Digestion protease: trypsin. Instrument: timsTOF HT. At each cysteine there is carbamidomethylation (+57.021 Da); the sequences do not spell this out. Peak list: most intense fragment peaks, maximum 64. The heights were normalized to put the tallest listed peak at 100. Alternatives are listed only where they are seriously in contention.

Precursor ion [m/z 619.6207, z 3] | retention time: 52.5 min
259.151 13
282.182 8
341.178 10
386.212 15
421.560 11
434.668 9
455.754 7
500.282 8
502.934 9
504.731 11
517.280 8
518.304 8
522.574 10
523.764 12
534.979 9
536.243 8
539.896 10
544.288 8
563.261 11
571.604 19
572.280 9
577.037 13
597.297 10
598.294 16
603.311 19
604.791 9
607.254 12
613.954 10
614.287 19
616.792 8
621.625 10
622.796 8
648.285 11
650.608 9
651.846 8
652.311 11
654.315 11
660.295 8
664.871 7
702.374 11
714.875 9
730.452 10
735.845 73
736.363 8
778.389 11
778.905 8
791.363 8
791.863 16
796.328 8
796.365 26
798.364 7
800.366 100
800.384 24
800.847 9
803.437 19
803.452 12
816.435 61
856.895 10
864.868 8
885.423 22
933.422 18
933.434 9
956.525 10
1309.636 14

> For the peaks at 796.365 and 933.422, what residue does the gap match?
Observed 137.057, residue mass 137.059, matched to histidine (H).

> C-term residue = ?
Lysine (K).

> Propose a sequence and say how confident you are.
SGIEYNFLHFDCNLK (prob. 99%)

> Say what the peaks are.
y6 = 796.365, y7 = 933.422, y8++ = 523.764, y9++ = 597.297, y10++ = 654.315, y11++ = 735.845, y12++ = 800.366, y13++ = 856.895, y13+++ = 571.604, y14++ = 885.423, b10++ = 604.791, y12-H2O++ = 791.363, y12-NH3++ = 791.863, p-NH3+++ = 613.954, p-NH3+++ 13C = 614.287